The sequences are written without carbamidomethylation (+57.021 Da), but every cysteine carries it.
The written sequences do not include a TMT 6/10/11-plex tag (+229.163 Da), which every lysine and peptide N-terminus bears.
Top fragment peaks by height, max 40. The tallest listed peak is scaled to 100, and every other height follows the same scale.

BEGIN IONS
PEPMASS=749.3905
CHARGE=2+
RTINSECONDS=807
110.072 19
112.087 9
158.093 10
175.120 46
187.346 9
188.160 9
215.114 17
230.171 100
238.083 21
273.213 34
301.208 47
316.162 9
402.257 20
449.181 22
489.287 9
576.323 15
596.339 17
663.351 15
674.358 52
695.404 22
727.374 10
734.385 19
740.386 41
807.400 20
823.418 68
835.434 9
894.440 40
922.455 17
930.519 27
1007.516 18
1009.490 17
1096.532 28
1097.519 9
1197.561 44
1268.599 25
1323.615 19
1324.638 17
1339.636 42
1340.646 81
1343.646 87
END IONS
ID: ATSSSSGSLSATGR
ID confidence: 0.99
Modified residues: only the fixed ones; Molecular formula: C56[13C]4H105N18[15N]O25; Mass error: +2.1 ppm; Backbone bonds with an ion: 9 of 13; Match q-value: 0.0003; Protein match: Lamin-B2 (LMNB2, Q03252); Species: Homo sapiens; Observed mass: 1496.766 Da
Interpreted peaks: [(175.120, "y1"), (835.434, "y9"), (922.455, "y10"), (1009.490, "y11"), (1096.532, "y12"), (1197.561, "y13"), (301.208, "b1"), (402.257, "b2"), (489.287, "b3"), (576.323, "b4"), (663.351, "b5"), (807.400, "b7"), (894.440, "b8"), (1007.516, "b9"), (158.093, "y1-NH3"), (215.114, "y2-NH3"), (316.162, "y3-NH3"), (674.358, "y7-NH3"), (273.213, "a1"), (740.386, "parent-H2O^2"), (112.087, "Imm-R-NH3"), (230.171, "whole tag")]

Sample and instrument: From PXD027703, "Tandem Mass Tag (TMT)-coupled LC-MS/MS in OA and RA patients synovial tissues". Taxon: Homo sapiens. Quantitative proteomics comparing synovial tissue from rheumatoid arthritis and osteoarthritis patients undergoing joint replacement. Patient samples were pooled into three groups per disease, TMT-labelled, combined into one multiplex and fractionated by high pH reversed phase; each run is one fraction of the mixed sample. Conditions of this sample: run type: fraction series; material: synovial tissue; mixed groups: rheumatoid arthritis pools and osteoarthritis pools; extract: high pH reversed-phase peptide fraction. The peptides come from proteins digested with trypsin. Instrument: Q Exactive (fragmentation by HCD).